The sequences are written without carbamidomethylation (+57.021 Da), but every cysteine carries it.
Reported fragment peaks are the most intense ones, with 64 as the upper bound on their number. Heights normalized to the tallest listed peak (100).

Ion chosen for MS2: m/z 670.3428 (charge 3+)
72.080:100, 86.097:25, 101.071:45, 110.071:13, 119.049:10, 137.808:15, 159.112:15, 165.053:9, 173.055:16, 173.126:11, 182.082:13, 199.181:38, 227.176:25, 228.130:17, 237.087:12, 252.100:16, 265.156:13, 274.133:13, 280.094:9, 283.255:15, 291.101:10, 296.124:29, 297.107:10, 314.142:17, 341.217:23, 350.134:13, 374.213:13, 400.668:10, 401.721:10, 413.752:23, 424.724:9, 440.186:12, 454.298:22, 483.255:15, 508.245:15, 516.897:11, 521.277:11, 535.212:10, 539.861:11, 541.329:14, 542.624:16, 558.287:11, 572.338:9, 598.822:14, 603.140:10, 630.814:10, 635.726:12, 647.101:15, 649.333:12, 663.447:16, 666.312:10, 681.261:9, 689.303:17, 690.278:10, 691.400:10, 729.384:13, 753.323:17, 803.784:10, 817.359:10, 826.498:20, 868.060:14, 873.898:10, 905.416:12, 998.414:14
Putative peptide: LINISSVVGQQGNFGQANY (90%)
Modified residues: none; Elemental formula: C88H137N25O29; Theoretical neutral mass: 2008.0014 Da; Mass error: +2.6 ppm; Matched intensity: 40%; Observed mass: 2008.007 Da; Termini: one end was not made by the enzyme
Peaks accounted for:
72.080:100 <immonium V>, 86.097:25 <immonium L/I>, 101.071:45 <immonium Q>, 110.071:13 <?>, 119.049:10 <?>, 137.808:15 <?>, 159.112:15 <?>, 165.053:9 <?>, 173.055:16 <?>, 173.126:11 <?>, 182.082:13 <y1>, 199.181:38 <a2>, 227.176:25 <b2>, 228.130:17 <?>, 237.087:12 <?>, 252.100:16 <?>, 265.156:13 <?>, 274.133:13 <?>, 280.094:9 <?>, 283.255:15 <?>, 291.101:10 <?>, 296.124:29 <y2>, 297.107:10 <?>, 314.142:17 <int. GQQ>, 341.217:23 <b3>, 350.134:13 <y3-NH3>, 374.213:13 <?>, 400.668:10 <?>, 401.721:10 <?>, 413.752:23 <?>, 424.724:9 <?>, 440.186:12 <?>, 454.298:22 <b4>, 483.255:15 <?>, 508.245:15 <?>, 516.897:11 <?>, 521.277:11 <?>, 535.212:10 <y5-NH3>, 539.861:11 <?>, 541.329:14 <b5>, 542.624:16 <?>, 558.287:11 <?>, 572.338:9 <?>, 598.822:14 <?>, 603.140:10 <?>, 630.814:10 <?>, 635.726:12 <?>, 647.101:15 <?>, 649.333:12 <?>, 663.447:16 <?>, 666.312:10 <?>, 681.261:9 <?>, 689.303:17 <?>, 690.278:10 <?>, 691.400:10 <?>, 729.384:13 <?>, 753.323:17 <?>, 803.784:10 <?>, 817.359:10 <?>, 826.498:20 <b8>, 868.060:14 <?>, 873.898:10 <?>, 905.416:12 <?>, 998.414:14 <y9>

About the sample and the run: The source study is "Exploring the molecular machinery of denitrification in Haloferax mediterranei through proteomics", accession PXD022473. This sample is of Haloferax mediterranei ATCC 33500 origin. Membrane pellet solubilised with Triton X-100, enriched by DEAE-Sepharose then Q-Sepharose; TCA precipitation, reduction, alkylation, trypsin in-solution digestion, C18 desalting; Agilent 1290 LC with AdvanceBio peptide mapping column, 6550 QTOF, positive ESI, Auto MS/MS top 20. Sample conditions: strain: R-4 (ATCC 33500); material: membrane fraction (detergent micelles); genotype: wild type; treatment: anaerobic with 50 mM nitrate (denitrifying); time: 6 days anaerobic incubation; medium: 20% salt water with 0.5% yeast extract; extract: Triton X-100 solubilised membrane proteins; method: reversed-phase peptide LC, positive ESI QTOF, Auto MS/MS. Proteins were subjected to digestion with trypsin. MS/MS fragmentation: CID.